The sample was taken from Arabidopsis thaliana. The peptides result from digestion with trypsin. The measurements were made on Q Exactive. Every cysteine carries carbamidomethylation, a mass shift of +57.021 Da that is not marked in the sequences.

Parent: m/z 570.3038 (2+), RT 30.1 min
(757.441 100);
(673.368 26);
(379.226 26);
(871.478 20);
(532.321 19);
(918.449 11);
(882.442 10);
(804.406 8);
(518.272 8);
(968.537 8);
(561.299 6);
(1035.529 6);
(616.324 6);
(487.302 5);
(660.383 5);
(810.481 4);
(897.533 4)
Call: NGPNPQFLPR (0.99)
Modified residues: none
Calculated monoisotopic mass: 1138.5883 Da
Bond coverage: 5 of 9
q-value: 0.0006
Observed mass: 1138.593 Da
Order not fixed by the main ion series: N1-G2, F7-R10
Fragment ions:
757.44 → y6+
379.23 → y6++
871.48 → y7+
532.32 → y4+
968.54 → y8+
561.30 → prec-H2O++
660.38 → y5+